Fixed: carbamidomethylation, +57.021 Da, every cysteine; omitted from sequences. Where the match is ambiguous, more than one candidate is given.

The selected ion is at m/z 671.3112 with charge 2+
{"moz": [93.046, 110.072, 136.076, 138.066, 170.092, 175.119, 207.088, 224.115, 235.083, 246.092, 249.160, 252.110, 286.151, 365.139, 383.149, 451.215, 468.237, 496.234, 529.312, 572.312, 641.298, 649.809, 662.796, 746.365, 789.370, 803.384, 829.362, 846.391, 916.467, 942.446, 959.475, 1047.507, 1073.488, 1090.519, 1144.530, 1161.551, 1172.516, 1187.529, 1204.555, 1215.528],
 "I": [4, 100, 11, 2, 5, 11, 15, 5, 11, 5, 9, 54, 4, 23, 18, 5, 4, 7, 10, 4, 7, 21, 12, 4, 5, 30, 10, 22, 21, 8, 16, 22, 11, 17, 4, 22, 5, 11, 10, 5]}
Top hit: HNMLGGCPK(carb)ER, about even
Interpreted peaks: H immonium (110.072) | y1 (175.119) | a2 (224.115) | b2-17 (235.083) | NM internal (246.092) | b2 (252.110) | y2-18 (286.151) | b3-18 (365.139) | b3 (383.149) | a4 (468.237) | b4 (496.234) | y4 (572.312) | precursor-17^2+ (662.796) | y6 (789.370) | y7-17 (829.362) | y7 (846.391) | y8-17 (942.446) | y8 (959.475) | y9-17 (1073.488) | y9 (1090.519) | y10-17 (1187.529) | y10 (1204.555)

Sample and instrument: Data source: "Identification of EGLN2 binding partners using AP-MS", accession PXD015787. Sample organism: Homo sapiens. GST pull-down from cell lysates; proteins reduced, alkylated and trypsin-digested overnight; peptides desalted and analysed by nanoLC-MS/MS on Easy nLC 1000 coupled to Q Exactive HF. Experimental condition: material: cell lysate GST pull-down; extract: GST affinity purification, tryptic peptides. The digesting enzyme was trypsin. Peptide fragmentation: HCD.